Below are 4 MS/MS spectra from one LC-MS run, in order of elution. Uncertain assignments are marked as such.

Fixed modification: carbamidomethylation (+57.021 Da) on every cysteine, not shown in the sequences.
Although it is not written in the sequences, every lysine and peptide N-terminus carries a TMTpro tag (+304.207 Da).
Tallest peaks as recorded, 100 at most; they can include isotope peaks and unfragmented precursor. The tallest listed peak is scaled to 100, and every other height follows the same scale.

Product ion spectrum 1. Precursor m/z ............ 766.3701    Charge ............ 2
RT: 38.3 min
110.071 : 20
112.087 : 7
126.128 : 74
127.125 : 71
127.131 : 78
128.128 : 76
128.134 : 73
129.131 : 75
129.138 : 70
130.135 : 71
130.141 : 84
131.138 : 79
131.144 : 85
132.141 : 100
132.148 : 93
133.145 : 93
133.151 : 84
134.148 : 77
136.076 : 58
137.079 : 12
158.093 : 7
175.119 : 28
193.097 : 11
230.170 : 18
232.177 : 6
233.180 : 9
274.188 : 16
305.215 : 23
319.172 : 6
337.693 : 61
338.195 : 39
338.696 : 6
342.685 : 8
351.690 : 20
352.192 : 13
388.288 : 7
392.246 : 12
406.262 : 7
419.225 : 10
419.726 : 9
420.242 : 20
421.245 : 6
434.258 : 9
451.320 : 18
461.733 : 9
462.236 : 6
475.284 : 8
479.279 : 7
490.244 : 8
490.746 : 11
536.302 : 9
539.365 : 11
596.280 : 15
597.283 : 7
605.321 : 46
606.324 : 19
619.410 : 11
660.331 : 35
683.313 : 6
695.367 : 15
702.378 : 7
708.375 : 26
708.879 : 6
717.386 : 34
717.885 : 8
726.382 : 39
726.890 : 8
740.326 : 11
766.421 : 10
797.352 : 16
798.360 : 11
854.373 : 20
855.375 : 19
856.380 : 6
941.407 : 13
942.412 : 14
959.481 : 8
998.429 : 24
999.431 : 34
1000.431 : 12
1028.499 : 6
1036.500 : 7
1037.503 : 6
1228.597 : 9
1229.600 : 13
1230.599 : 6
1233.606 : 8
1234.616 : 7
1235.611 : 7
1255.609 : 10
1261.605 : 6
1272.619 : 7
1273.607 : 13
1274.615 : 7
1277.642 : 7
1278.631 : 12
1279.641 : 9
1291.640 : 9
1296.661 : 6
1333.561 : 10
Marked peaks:
y1 +R	175.12
y2 +V	274.19
y5 +QEE	660.33
y8 +LAD	959.48
b1 +T	406.26
y1-NH3	158.09
y9-H3PO4	1028.50
b2-H3PO4	475.28
parent-H3PO4 2+	717.39
immonium R-NH3	112.09
whole tag	305.22
reporter	126.13
reporter	127.13
reporter	127.13
reporter	128.13
reporter	128.13
reporter	129.13
reporter	129.14
reporter	130.14
reporter	130.14
reporter	131.14
reporter	131.14
reporter	132.14
reporter	132.15
reporter	133.15
reporter	133.15
reporter	134.15
parent-H3PO4 2+ isotope	717.89
First choice: TS[Phospho]LADQEEVR
Probability correct: 99%
Could also be: none found
Molecular formula: C54[13C]7H104N15[15N]2O26P
Error: +0.3 ppm
Explained intensity: 60%
Protein's organism: Homo sapiens

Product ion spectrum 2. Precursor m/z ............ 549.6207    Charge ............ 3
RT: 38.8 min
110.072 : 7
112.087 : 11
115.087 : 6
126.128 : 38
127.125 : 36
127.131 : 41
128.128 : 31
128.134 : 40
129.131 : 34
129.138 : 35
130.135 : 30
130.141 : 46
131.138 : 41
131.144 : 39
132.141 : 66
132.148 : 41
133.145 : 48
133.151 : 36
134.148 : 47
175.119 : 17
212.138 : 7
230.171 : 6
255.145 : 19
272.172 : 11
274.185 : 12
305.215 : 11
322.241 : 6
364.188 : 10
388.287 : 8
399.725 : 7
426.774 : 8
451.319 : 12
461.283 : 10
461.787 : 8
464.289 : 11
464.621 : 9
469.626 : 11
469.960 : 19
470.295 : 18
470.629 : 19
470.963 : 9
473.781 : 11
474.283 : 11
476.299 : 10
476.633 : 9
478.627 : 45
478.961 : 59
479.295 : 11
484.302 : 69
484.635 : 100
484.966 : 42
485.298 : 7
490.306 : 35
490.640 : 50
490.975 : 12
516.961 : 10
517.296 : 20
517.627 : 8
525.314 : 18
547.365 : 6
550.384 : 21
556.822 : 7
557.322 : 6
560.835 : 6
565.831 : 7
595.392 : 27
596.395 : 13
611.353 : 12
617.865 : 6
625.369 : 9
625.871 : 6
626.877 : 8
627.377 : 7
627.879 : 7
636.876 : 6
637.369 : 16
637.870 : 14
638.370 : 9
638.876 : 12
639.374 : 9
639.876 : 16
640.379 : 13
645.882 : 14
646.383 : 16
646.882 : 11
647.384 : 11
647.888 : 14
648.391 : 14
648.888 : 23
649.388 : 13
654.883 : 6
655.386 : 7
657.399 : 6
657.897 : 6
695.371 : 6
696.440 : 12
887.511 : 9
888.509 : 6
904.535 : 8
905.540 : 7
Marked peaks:
y1 +R	175.12
y2 +P	272.17
y5 +PLL	595.39
y6 +T	696.44
y7 2+ +R	426.77
y2-NH3	255.15
y8-H3PO4 2+	461.28
parent-H3PO4 3+	516.96
immonium R-NH3	112.09
whole tag	305.22
reporter	126.13
reporter	127.13
reporter	127.13
reporter	128.13
reporter	128.13
reporter	129.13
reporter	129.14
reporter	130.14
reporter	130.14
reporter	131.14
reporter	131.14
reporter	132.14
reporter	132.15
reporter	133.15
reporter	133.15
reporter	134.15
y8-H3PO4 2+ isotope	461.79
y5 isotope	596.40
First choice: S[Phospho]RS[Phospho]RTPLLPR
Probability correct: 75%
Could also be: S[Phospho]RSRT[Phospho]PLLPR, probability 10%
Protein's organism: Homo sapiens

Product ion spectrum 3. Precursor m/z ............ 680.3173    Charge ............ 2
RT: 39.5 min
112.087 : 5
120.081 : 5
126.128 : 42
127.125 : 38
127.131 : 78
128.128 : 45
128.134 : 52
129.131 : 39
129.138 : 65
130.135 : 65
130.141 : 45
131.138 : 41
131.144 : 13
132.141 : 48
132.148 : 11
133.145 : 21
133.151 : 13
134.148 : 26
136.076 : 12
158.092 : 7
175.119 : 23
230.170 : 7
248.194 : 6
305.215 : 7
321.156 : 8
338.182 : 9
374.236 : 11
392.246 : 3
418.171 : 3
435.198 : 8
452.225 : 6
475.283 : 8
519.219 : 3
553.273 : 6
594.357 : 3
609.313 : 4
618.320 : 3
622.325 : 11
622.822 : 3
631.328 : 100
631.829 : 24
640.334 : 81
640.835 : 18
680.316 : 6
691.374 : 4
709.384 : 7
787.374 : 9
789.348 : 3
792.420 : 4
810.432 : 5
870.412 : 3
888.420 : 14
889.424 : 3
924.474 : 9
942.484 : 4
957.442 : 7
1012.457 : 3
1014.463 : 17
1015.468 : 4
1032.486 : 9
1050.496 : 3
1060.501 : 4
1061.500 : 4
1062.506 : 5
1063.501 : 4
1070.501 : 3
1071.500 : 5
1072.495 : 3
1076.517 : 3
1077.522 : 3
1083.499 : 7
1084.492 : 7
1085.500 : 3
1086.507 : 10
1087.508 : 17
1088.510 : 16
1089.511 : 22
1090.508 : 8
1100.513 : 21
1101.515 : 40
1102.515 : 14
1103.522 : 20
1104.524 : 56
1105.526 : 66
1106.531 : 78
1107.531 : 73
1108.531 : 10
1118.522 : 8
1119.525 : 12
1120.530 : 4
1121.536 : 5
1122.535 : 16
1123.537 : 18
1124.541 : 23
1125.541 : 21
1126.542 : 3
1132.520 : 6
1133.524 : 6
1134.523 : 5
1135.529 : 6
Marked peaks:
y1 +R	175.12
y2 +Y	338.18
y3 +N	452.23
y4 +T	553.27
y6 +FS	787.37
y7 +T	888.42
y1-NH3	158.09
y2-NH3	321.16
y3-NH3	435.20
y7-H2O	870.41
b2-H3PO4	475.28
b4-H3PO4	709.38
b4-H2O	789.35
b5-H3PO4	810.43
b6-H3PO4	924.47
parent-H3PO4 2+	631.33
parent 2+	680.32
immonium R-NH3	112.09
immonium F	120.08
immonium Y	136.08
whole tag	305.22
reporter	126.13
reporter	127.13
reporter	127.13
reporter	128.13
reporter	128.13
reporter	129.13
reporter	129.14
reporter	130.14
reporter	130.14
reporter	131.14
reporter	131.14
reporter	132.14
reporter	132.15
reporter	133.15
reporter	133.15
reporter	134.15
parent-H3PO4 2+ isotope	631.83
y7 isotope	889.42
First choice: S[Phospho]TFSTNYR
Probability correct: 90%
Could also be: ST[Phospho]FSTNYR, probability 10%
Molecular formula: C50[13C]7H88N13[15N]2O21P
Error: +0.6 ppm
Explained intensity: 52%
Protein's organism: Homo sapiens

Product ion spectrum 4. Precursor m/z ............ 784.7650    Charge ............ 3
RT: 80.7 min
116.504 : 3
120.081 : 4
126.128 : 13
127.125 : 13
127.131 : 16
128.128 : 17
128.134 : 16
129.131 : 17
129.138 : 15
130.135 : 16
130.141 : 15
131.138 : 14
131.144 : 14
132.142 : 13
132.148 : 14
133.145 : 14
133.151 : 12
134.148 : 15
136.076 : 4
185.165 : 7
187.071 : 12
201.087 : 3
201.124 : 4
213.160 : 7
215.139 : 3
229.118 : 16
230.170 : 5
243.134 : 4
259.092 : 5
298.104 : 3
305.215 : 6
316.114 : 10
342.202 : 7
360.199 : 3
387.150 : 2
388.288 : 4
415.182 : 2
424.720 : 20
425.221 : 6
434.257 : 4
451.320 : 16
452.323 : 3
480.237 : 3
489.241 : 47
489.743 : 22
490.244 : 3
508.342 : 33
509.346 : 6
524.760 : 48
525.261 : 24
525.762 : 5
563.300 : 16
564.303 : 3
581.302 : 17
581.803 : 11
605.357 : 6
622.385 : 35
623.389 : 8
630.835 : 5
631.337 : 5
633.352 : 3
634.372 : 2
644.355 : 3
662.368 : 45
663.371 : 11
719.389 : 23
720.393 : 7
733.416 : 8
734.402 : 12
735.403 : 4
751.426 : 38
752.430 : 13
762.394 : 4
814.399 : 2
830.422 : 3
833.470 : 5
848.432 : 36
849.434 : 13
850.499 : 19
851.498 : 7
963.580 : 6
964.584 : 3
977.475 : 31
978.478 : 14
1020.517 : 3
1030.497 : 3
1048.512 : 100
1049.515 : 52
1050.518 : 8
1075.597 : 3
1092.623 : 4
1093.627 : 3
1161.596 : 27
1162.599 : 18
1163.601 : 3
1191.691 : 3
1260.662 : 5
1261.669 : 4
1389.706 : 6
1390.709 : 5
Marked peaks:
y1 +K	451.32
y2 +G	508.34
y3 +N	622.39
y4 +E	751.43
y5 +V	850.50
y6 +L	963.58
y7 +E	1092.62
y8 +V	1191.69
b1 +E	434.26
b2 +E	563.30
b3 +V	662.37
b4 +G	719.39
b5 +E	848.43
b6 +E	977.48
b7 +A	1048.51
b8 +I	1161.60
b9 +V	1260.66
b10 +E	1389.71
y3-NH3	605.36
y4-H2O	733.42
y4-NH3	734.40
y5-NH3	833.47
y7-NH3	1075.60
b3-H2O	644.36
b5-H2O	830.42
b7-H2O	1030.50
a3	634.37
a7	1020.52
IV-CO internal	185.17
GE internal	187.07
EA internal	201.09
EV-CO internal	201.12
IV internal	213.16
EL-CO internal	215.14
EV internal	229.12
EL internal	243.13
EE internal	259.09
GEE-H2O internal	298.10
GEE internal	316.11
IVE internal	342.20
GEEA internal	387.15
EVGE internal	415.18
whole tag	305.22
reporter	126.13
reporter	127.13
reporter	127.13
reporter	128.13
reporter	128.13
reporter	129.13
reporter	129.14
reporter	130.14
reporter	130.14
reporter	131.14
reporter	131.14
reporter	132.14
reporter	132.15
reporter	133.15
reporter	133.15
reporter	134.15
y1 isotope	452.32
y2 isotope	509.35
b2 isotope	564.30
y3 isotope	623.39
b3 isotope	663.37
b4 isotope	720.39
y4-NH3 isotope	735.40
y4 isotope	752.43
b5 isotope	849.43
y5 isotope	851.50
y6 isotope	964.58
b6 isotope	978.48
b7 isotope	1049.52
b7 2nd isotope	1050.52
y7 isotope	1093.63
b8 isotope	1162.60
b8 2nd isotope	1163.60
b9 isotope	1261.67
b10 isotope	1390.71
First choice: EEVGEEAIVELVENGK
Probability correct: 99%
Could also be: none found
Molecular formula: C90[13C]14H172N20[15N]4O36
Error: +0.6 ppm
Explained intensity: 80%
Protein's organism: Homo sapiens

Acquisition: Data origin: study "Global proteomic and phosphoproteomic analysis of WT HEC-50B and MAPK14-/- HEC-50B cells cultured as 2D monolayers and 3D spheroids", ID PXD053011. Species: Homo sapiens. The sample: strain: HEC-50B; material: cells; time: 12 days culture; extract: phosphopeptides (Fe-NTA enrichment); mixed conditions: wild type and MAPK14 knockout, 2D monolayer and 3D spheroid; fraction: 2. Digested with trypsin. Spectra were acquired by HCD fragmentation; the instrument was Orbitrap Exploris 480.